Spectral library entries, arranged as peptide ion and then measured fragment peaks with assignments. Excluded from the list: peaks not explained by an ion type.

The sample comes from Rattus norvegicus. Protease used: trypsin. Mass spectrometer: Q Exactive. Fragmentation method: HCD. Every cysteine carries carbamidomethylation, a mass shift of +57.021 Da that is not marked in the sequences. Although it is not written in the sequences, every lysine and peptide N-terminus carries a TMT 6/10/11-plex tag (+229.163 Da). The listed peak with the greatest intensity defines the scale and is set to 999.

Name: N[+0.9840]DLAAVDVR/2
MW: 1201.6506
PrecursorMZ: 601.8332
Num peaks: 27
112.09 14 immonium R-NH3
158.09 51 y1-NH3
175.12 234 y1
187.11 24 VD-CO internal
215.10 18 VD internal
230.17 116 tag ion
257.16 70 y2-NH3
274.19 999 y2
286.14 12 AVD internal
300.16 15 DLA internal
345.20 263 b1
371.19 16 DLAA internal
372.19 16 y3-NH3
389.21 11 y3
460.22 118 b2
545.31 14 a3
573.31 55 b3
616.35 22 a4
630.36 13 y6
644.34 116 b4
687.39 22 a5
715.38 135 b5
743.44 69 y7
786.45 15 a6
814.45 41 b6
858.47 98 y8
929.48 259 b7
Confidence: 0.99

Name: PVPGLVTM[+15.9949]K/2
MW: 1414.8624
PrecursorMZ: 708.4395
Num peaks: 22
230.17 486 tag ion
268.17 26 PGL internal
327.22 25 b1
367.23 24 VPGL internal
376.27 101 y1
398.30 340 a2
426.29 437 b2
459.31 61 y2-CH4SO
560.36 103 y3-CH4SO
580.36 40 b4
624.36 23 y3
659.43 56 y4-CH4SO
665.45 59 a5
676.44 999 p-CH4SO^2+
693.45 63 b5
764.52 26 a6
792.52 54 b6
829.53 33 y6-CH4SO
893.57 30 b7
926.59 456 y7-CH4SO
990.58 78 y7
1025.66 27 y8-CH4SO
Confidence: 0.99